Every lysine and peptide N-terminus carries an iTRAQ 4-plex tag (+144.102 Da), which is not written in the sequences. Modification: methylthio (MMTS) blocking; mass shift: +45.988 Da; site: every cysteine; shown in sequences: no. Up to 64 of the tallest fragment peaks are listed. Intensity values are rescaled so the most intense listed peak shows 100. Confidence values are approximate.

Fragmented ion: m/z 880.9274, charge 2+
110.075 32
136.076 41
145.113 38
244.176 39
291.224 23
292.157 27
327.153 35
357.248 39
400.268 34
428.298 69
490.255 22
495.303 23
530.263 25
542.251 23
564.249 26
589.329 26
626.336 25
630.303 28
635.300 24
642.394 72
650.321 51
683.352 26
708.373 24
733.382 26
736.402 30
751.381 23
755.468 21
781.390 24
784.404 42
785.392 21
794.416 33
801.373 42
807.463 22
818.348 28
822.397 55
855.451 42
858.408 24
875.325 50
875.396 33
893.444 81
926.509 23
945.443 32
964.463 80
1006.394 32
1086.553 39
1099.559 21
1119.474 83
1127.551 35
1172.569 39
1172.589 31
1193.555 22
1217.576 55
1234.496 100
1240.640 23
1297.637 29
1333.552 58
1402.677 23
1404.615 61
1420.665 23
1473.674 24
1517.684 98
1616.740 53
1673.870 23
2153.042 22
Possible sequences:
1. VLAVDLMGPYYCAR, probability 99%
Mods: only the fixed ones
Formula: C76[13C]3H125N18[15N]O20S3
Calculated mass: 1759.8581 Da
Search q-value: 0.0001
Species: Acidithiobacillus ferrooxidans
Fragment assignments: 818.348 (y_6) | 1006.394 (y_8 +MG) | 1119.474 (y_9 +L) | 1234.496 (y_10 +D) | 1333.552 (y_11 +V) | 1404.615 (y_12 +A) | 1517.684 (y_13 +L) | 244.176 (b_1 +V) | 428.298 (b_3 +LA) | 642.394 (b_5 +VD) | 755.468 (b_6 +L) | 136.076 (imm Y)

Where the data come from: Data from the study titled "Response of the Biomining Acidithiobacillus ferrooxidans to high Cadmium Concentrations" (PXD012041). The origin of the sample is Acidithiobacillus ferrooxidans ATCC 53993. The digestion used trypsin. Spectra from TripleTOF 5600.